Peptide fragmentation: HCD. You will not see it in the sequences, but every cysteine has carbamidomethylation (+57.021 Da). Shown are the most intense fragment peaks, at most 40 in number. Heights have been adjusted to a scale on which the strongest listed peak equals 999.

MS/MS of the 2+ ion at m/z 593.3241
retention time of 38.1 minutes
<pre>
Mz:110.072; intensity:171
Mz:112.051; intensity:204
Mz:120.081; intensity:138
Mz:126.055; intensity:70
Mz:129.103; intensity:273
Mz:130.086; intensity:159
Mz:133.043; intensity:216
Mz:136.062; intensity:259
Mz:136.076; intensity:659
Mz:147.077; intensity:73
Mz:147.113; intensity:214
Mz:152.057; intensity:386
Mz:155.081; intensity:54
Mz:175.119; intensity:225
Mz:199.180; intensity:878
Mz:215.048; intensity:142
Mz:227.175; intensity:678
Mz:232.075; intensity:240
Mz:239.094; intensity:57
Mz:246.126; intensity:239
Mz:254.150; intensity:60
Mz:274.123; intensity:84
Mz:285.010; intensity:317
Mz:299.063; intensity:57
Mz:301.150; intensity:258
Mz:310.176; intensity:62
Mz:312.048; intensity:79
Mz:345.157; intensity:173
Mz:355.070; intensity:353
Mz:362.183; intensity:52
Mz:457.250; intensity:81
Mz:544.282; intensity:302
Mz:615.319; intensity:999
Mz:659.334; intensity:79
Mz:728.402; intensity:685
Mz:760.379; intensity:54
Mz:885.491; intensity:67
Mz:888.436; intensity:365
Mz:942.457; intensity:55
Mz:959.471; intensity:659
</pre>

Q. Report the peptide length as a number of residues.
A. 11 residues long.

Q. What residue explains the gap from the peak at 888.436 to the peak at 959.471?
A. Peak-to-peak difference 71.035; matches alanine (A), residue mass 71.037.

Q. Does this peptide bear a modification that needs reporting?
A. No reportable modification.

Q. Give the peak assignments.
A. 147.077 (y1), 301.150 (y3), 457.250 (y4), 544.282 (y5), 615.319 (y6), 728.402 (y7), 888.436 (y8), 959.471 (y9), 227.175 (b2), 885.491 (b8), 199.180 (a2), 155.081 (int PG), 232.075 (int AC), 246.126 (int CI-CO), 274.123 (int CI), 345.157 (int LAC), 133.043 (imm. C(cam))

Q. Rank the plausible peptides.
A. LLACIASRPGQ (almost certain, 99%)